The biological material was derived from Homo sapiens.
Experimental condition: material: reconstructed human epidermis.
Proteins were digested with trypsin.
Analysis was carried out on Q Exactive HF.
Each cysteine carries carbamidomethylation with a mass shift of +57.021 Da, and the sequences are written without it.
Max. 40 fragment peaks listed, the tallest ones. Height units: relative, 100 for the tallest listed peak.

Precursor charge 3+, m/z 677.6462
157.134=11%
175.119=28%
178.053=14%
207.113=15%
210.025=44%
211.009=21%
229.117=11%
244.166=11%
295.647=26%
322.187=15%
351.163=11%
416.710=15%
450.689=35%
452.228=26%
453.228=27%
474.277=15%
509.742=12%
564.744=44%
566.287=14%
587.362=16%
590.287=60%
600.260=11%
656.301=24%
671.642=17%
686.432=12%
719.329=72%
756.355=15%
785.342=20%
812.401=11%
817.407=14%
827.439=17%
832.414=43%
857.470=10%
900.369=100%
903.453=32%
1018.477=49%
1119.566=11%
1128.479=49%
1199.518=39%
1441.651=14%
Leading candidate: [+26.0157]-AREGSEEDLDALEHMFR
Match probability: 60%
Observed mass: 2029.917 Da
Peak assignments: 175.119: y1; 322.187: y2; 453.228: y3; 590.287: y4; 295.647: y4 2+; 719.329: y5; 832.414: y6; 416.710: y6 2+; 903.453: y7; 452.228: y7 2+; 1018.477: y8; 509.742: y8 2+; 566.287: y9 2+; 656.301: b6; 785.342: b7; 900.369: b8; 450.689: b8 2+; 1128.479: b10; 564.744: b10 2+; 1199.518: b11; 600.260: b11 2+; 1441.651: b13; 351.163: y5-H2O 2+; 671.642: parent-H2O 3+; 229.117: internal-DL